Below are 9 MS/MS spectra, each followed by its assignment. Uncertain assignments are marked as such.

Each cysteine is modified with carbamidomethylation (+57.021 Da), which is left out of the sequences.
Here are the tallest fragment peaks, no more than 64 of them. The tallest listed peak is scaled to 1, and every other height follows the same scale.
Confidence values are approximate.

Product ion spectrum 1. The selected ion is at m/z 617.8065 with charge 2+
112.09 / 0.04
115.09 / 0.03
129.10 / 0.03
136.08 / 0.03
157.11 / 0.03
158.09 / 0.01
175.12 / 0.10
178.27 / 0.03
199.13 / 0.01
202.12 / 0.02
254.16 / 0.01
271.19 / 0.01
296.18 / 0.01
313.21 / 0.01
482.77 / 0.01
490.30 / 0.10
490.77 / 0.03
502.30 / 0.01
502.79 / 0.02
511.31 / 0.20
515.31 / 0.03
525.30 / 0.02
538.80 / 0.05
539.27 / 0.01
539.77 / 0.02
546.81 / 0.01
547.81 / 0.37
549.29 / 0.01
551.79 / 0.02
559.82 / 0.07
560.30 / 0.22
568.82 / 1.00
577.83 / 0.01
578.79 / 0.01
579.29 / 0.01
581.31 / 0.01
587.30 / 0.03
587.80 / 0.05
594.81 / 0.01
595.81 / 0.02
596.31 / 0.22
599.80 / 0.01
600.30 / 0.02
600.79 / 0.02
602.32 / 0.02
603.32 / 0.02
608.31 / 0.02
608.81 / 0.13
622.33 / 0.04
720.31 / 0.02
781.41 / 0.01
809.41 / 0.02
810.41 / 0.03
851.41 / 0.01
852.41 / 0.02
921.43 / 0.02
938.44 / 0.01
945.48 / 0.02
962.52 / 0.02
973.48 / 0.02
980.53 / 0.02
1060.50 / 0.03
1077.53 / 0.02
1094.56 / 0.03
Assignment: none found

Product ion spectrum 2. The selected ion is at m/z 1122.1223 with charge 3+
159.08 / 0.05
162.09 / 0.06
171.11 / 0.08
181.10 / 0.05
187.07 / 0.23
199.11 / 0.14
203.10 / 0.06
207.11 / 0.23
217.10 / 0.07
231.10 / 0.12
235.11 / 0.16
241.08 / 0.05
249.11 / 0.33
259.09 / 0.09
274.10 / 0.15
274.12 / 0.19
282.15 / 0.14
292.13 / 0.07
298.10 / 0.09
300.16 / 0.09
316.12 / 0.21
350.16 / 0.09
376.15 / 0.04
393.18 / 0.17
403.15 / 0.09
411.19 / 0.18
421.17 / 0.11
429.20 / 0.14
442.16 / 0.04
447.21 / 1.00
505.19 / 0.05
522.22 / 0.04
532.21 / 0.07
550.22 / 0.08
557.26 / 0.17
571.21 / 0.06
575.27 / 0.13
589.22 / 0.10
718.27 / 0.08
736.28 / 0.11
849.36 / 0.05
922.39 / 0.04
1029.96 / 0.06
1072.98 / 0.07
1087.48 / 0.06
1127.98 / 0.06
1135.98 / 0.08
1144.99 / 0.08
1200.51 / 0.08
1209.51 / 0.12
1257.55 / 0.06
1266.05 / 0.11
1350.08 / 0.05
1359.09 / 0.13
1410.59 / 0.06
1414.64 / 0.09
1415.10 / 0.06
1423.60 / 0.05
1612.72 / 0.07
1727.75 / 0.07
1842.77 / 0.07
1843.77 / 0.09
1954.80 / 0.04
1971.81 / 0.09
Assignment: unidentified

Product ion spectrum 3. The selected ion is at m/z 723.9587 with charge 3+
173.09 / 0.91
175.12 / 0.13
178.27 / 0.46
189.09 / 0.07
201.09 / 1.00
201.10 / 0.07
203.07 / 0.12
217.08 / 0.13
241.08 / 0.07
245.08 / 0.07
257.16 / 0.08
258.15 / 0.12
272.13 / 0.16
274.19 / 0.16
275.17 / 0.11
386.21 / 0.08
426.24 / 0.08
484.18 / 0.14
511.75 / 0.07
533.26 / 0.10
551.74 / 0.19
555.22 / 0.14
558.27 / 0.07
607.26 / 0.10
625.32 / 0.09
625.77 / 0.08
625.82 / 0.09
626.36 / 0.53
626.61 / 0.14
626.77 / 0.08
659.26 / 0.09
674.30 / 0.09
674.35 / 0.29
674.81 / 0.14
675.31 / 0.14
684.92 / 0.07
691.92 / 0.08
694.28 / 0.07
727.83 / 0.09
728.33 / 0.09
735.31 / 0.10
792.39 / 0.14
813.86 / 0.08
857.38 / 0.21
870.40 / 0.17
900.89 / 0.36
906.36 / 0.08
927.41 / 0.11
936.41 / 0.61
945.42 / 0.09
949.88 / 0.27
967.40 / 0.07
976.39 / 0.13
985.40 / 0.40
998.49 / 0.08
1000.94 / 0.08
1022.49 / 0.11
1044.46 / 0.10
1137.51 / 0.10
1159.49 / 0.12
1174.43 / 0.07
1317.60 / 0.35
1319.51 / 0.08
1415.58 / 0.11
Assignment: AEASSGDHPT(+79.97)DTEMKEEQK
Certainty: almost certain, 98%
Marked peaks:
201.09: b2
173.09: a2
936.41: y17-H3PO4 2+
985.40: y17 2+
900.89: y16-H3PO4 2+
1317.60: y11-H3PO4
949.88: y16 2+
857.38: y15-H3PO4 2+
272.13: b3
792.39: y6
976.39: y17-H2O 2+
217.08: int(DT)
258.15: y2-NH3
1022.49: y8
275.17: y2
1415.58: y11
1137.51: y9
533.26: y4
728.33: y12-H3PO4 2+ M+1
727.83: y12-H3PO4 2+
1000.94: y18-H3PO4 2+
906.36: y15 2+
813.86: y14-H3PO4 2+
257.16: y2-H2O
386.21: y3-H2O
189.09: int(DT-CO)
511.75: y8 2+

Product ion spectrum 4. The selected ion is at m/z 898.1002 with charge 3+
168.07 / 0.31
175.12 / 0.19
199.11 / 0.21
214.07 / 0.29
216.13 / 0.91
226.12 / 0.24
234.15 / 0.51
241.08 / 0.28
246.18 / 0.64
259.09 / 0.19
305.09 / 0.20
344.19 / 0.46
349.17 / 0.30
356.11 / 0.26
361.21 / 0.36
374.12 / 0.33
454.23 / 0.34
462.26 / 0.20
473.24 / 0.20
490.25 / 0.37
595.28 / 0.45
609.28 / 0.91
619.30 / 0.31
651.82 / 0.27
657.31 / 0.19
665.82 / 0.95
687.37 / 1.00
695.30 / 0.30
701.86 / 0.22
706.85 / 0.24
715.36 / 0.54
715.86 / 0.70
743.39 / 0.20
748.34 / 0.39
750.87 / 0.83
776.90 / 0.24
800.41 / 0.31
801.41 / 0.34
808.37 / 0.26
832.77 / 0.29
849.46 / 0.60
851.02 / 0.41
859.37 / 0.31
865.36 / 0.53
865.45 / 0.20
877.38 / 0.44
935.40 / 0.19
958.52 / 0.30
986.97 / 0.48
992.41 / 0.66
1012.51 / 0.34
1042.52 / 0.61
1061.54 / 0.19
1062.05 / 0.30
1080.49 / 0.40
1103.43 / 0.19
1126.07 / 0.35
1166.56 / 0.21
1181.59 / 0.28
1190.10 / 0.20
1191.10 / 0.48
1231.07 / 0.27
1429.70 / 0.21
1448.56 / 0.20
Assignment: unknown

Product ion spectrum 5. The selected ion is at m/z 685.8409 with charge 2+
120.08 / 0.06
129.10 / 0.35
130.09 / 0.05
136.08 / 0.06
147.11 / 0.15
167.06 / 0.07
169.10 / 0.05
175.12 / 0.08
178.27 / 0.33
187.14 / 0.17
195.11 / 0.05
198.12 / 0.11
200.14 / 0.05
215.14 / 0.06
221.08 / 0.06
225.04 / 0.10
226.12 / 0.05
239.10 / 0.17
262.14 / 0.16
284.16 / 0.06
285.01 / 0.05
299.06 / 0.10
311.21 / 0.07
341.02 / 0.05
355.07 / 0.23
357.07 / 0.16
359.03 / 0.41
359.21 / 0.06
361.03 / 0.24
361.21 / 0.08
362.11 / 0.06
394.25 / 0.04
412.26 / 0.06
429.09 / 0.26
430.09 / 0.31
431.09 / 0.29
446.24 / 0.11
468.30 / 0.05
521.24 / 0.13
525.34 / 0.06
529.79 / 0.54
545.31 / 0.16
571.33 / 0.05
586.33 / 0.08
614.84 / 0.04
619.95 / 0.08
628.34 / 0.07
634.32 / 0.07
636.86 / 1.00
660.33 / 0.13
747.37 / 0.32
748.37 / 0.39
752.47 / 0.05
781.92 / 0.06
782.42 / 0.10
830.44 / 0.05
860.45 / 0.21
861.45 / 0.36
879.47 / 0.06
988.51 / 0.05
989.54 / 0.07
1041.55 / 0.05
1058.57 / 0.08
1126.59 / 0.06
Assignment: TLS(+79.97)KLNLCVDK
Certainty: almost certain, 99%
Marked peaks:
636.86: prec-H3PO4 2+
529.79: y9-H3PO4 2+
748.37: y6
861.45: y7
129.10: y1-H2O
187.14: a2
262.14: y2
147.11: y1
521.24: y4
586.33: y10-H3PO4 2+
1058.57: y9-H3PO4
361.21: y3
634.32: y5
989.54: y8
525.34: b5-H3PO4
412.26: b4-H3PO4
215.14: b2
284.16: b3-H3PO4
1126.59: b10-H3PO4
130.09: y1-NH3
752.47: b7-H3PO4

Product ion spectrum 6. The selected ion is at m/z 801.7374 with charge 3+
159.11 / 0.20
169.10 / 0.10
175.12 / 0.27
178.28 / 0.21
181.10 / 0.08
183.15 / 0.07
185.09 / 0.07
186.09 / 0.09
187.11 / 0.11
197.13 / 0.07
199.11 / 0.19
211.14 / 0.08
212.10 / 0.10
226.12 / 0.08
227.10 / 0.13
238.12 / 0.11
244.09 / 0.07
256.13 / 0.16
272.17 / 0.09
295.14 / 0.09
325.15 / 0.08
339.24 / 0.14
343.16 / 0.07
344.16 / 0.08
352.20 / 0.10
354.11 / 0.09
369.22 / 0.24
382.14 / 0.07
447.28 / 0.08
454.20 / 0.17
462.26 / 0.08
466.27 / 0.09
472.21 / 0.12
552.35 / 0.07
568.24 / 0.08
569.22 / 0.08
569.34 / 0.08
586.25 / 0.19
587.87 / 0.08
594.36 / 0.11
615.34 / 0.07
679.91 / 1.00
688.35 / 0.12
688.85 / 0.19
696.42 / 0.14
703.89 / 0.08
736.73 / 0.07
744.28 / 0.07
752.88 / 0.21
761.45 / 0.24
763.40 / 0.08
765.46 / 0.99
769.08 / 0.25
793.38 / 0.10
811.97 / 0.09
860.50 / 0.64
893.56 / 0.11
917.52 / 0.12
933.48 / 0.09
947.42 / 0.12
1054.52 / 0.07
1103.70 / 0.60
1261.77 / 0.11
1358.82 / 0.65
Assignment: SVS(+79.97)SENPTYPSAPLKPVTVPPR
Certainty: about even, 60%
Next best: S(+79.97)VSSENPTYPSAPLKPVTVPPR [less likely, 30%]; SVSS(+79.97)ENPTYPSAPLKPVTVPPR [less likely, 10%]
Marked peaks for the first candidate:
679.91: y13 2+
765.46: y7
1358.82: y13
860.50: y16 2+
1103.70: y10
175.12: y1
769.08: prec-H3PO4 3+
369.22: y3
761.45: y14 2+
159.11: a2
586.25: b6-H3PO4
199.11: int(PT)
256.13: b3-H3PO4
339.24: int(PLK)
472.21: b5-H3PO4
947.42: b9-H3PO4
917.52: y17 2+
187.11: b2
893.56: y8
1261.77: y12
594.36: int(PSAPLK)
352.20: y3-NH3
169.10: b2-H2O
212.10: int(NP)
354.11: b3
466.27: int(PSAPL)
811.97: y15 2+
272.17: y2
211.14: int(PL)
447.28: y8 2+
587.87: y11 2+
181.10: int(PT-H2O)
569.34: y5
197.13: int(PV)
183.15: int(PL-CO)
185.09: int(PS)
244.09: int(EN)
343.16: b4-H3PO4
552.35: y10 2+

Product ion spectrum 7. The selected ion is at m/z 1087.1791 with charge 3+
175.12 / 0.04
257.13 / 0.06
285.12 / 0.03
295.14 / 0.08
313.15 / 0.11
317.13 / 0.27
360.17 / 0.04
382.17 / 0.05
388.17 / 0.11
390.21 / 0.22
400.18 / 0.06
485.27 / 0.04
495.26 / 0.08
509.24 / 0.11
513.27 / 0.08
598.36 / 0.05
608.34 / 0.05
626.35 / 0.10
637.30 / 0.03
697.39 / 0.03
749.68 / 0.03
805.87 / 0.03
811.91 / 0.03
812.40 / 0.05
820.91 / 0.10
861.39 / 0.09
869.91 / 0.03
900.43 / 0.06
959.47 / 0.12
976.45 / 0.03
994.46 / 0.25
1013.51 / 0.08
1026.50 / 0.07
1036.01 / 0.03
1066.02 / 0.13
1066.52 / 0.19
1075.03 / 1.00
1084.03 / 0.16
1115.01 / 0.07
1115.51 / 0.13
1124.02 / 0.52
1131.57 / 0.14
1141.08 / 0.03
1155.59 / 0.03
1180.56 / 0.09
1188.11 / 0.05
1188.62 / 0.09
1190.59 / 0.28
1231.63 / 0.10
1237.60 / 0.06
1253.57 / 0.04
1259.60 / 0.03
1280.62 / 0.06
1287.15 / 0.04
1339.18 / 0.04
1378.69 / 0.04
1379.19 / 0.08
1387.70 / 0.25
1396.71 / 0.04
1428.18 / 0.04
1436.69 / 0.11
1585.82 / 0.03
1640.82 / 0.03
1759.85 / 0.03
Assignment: unknown

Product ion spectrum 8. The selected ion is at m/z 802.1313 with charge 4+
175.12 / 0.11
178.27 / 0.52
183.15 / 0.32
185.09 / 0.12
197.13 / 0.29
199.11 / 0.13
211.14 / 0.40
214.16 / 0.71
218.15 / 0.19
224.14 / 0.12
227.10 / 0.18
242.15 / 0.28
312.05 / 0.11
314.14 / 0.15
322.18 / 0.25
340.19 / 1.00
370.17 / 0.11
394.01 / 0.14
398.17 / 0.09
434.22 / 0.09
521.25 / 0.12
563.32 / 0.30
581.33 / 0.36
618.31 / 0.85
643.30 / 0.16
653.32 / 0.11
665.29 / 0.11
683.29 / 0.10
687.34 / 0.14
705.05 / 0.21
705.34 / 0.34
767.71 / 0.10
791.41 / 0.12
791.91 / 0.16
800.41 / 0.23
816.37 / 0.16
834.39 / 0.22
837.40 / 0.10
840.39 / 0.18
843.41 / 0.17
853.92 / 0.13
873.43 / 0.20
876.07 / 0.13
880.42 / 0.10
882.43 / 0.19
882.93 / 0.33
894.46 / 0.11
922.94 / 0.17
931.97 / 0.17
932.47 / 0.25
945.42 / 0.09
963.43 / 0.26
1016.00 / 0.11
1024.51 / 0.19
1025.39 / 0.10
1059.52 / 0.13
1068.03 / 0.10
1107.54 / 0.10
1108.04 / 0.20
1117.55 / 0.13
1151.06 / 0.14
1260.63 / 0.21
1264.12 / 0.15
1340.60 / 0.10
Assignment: QLPLEPESPS(+79.97)GQVGPRPAPPQEESPSSEAK
Certainty: about even, 50%
Next best: QLPLEPES(+79.97)PSGQVGPRPAPPQEESPSSEAK [about even, 50%]
Marked peaks for the first candidate:
340.19: int(PLE)
618.31: y6
214.16: a2
211.14: int(LP)
581.33: b5
705.34: y7
882.93: y17 2+ M+1
183.15: int(LP-CO)
563.32: b5-H2O
242.15: b2
963.43: y9
322.18: b3-NH3
932.47: y18 2+ M+1
834.39: y8
1108.04: y22-H3PO4 2+ M+1
873.43: y17-H2O 2+
882.43: y17 2+
1024.51: y20 2+
218.15: y2
227.10: int(EP)
931.97: y18 2+
816.37: y8-H2O
643.30: y12 2+
314.14: int(PES)
1264.12: y25-H3PO4 2+
1151.06: y23-H3PO4 2+
687.34: y7-H2O
199.11: int(EP-CO)
853.92: y16 2+
1117.55: b11-H3PO4
224.14: b2-H2O
521.25: y5
185.09: int(SP)
1016.00: y20-NH3 2+
653.32: int(PLEPES)
894.46: b8
1107.54: y22-H3PO4 2+
945.42: y9-H2O
434.22: y4

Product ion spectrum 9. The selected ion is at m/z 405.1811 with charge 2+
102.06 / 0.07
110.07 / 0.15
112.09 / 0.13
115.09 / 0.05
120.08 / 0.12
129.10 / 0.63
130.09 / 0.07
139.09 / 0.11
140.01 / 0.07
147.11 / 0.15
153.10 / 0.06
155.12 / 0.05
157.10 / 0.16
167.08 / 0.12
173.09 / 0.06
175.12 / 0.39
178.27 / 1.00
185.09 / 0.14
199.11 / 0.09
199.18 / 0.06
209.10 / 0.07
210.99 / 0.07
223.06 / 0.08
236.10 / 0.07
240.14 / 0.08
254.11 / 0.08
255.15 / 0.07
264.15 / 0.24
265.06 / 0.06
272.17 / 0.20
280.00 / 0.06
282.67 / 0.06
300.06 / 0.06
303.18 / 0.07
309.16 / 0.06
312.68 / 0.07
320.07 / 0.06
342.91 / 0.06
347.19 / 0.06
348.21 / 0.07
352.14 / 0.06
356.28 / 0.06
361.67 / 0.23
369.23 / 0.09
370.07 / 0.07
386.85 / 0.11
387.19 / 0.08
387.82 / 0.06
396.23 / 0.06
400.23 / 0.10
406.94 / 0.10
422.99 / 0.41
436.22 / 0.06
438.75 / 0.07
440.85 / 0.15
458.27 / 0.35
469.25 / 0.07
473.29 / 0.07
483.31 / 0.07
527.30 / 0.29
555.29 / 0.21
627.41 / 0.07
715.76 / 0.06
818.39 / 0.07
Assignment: PSS(+79.97)VSPR
Certainty: highly likely, 95%
Marked peaks:
175.12: y1
458.27: y4
527.30: y5-H3PO4
264.15: y5-H3PO4 2+
272.17: y2
157.10: a2
185.09: b2
112.09: imm. R-NH3
167.08: b2-H2O
254.11: b3-H3PO4
255.15: y2-NH3

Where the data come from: The study covers Saccharomyces cerevisiae and Homo sapiens. Tandem mass spectra were obtained on Orbitrap Fusion Lumos.